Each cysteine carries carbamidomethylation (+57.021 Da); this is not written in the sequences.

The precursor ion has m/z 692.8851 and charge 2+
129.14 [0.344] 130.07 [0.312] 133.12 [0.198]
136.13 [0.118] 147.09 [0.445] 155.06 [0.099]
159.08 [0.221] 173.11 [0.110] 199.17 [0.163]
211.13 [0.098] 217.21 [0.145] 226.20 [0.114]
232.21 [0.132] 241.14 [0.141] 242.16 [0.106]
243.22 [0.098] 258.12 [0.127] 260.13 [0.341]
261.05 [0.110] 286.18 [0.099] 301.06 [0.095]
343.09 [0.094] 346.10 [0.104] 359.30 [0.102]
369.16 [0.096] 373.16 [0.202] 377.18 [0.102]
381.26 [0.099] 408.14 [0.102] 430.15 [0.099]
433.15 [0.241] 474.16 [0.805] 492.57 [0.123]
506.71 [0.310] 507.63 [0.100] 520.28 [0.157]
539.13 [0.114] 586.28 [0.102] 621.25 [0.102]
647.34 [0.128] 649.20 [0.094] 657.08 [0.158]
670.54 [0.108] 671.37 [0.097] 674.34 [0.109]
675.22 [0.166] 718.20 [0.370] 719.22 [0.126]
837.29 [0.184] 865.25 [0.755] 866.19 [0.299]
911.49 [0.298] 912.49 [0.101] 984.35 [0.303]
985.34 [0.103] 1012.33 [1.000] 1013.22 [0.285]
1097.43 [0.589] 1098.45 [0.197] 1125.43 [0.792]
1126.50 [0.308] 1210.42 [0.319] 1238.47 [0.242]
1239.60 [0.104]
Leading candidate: TRTDPFFFLIK
ID confidence: 99%
Modified residues: none
Theoretical neutral mass: 1383.7551 Da
Mass error: +0.4 ppm
Matched intensity: 53%
Cleavages seen: 8 of 10
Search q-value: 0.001
Species: Plasmodium berghei
Neutral mass: 1383.756 Da
Peaks accounted for:
129.14 [0.344](?) 130.07 [0.312](?) 133.12 [0.198](?)
136.13 [0.118](?) 147.09 [0.445](y1) 155.06 [0.099](?)
159.08 [0.221](?) 173.11 [0.110](?) 199.17 [0.163](?)
211.13 [0.098](?) 217.21 [0.145](?) 226.20 [0.114](?)
232.21 [0.132](?) 241.14 [0.141](?) 242.16 [0.106](?)
243.22 [0.098](?) 258.12 [0.127](b2) 260.13 [0.341](y2)
261.05 [0.110](?) 286.18 [0.099](b5 2+) 301.06 [0.095](?)
343.09 [0.094](?) 346.10 [0.104](?) 359.30 [0.102](?)
369.16 [0.096](?) 373.16 [0.202](y3) 377.18 [0.102](?)
381.26 [0.099](?) 408.14 [0.102](?) 430.15 [0.099](?)
433.15 [0.241](?) 474.16 [0.805](b4) 492.57 [0.123](?)
506.71 [0.310](b8 2+) 507.63 [0.100](?) 520.28 [0.157](y4)
539.13 [0.114](?) 586.28 [0.102](?) 621.25 [0.102](?)
647.34 [0.128](?) 649.20 [0.094](?) 657.08 [0.158](?)
670.54 [0.108](?) 671.37 [0.097](?) 674.34 [0.109](?)
675.22 [0.166](?) 718.20 [0.370](b6) 719.22 [0.126](b6 isotope)
837.29 [0.184](a7) 865.25 [0.755](b7) 866.19 [0.299](b7 isotope)
911.49 [0.298](y7) 912.49 [0.101](y7 isotope) 984.35 [0.303](?)
985.34 [0.103](?) 1012.33 [1.000](b8) 1013.22 [0.285](b8 isotope)
1097.43 [0.589](?) 1098.45 [0.197](?) 1125.43 [0.792](b9)
1126.50 [0.308](b9 isotope) 1210.42 [0.319](?) 1238.47 [0.242](b10)
1239.60 [0.104](b10 isotope)

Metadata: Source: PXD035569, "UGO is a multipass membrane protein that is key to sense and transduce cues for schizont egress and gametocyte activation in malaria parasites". The sample under study is from Plasmodium berghei ANKA. Recorded for this sample: strain: ANKA; material: purified gametocytes; extract: co-immunoprecipitation, on-bead trypsin digest. Proteins were subjected to digestion with trypsin. Acquired on Orbitrap Fusion Lumos. Low-resolution MS/MS; allow 0.5 m/z on fragment masses.